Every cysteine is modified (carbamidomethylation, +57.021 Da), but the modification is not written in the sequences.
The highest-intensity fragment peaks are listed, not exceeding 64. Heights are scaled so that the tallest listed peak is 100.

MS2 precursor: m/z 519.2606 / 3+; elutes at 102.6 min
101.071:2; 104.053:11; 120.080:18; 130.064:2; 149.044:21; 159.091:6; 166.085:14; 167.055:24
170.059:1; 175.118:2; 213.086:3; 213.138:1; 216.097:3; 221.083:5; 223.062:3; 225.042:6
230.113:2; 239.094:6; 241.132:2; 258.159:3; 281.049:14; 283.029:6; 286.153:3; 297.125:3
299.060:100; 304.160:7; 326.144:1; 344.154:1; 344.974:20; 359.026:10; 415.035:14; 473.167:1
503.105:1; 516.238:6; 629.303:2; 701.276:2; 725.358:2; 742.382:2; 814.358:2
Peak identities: 175.118 is y1; 304.160 is y2; 516.238 is y4; 701.276 is b6; 814.358 is b7; 104.053 is immonium M
Likeliest peptide: IPDMEDLLLPDER (highly likely, 90%)
PTMs: none
Calculated mass: 1554.7600 Da
Error: +0.0 ppm
Explained intensity: 9%
Bonds covered: 5 of 12
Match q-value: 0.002
Source protein: Glycogen [starch] synthase (Bm7873, A0A4E9ETN5)
Residues: 452-464
Protein's organism: Brugia malayi
Precursor neutral mass: 1554.760 Da

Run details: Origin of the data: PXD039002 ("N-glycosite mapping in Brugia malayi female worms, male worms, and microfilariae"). The sample derives from Brugia malayi. Sample conditions: material: whole worms; time: adult female; treatment: PNGase F deglycosylation in 18O water; extract: total tryptic peptides (no enrichment). Proteolytic enzyme: trypsin. MS/MS on Q Exactive, fragmentation by HCD.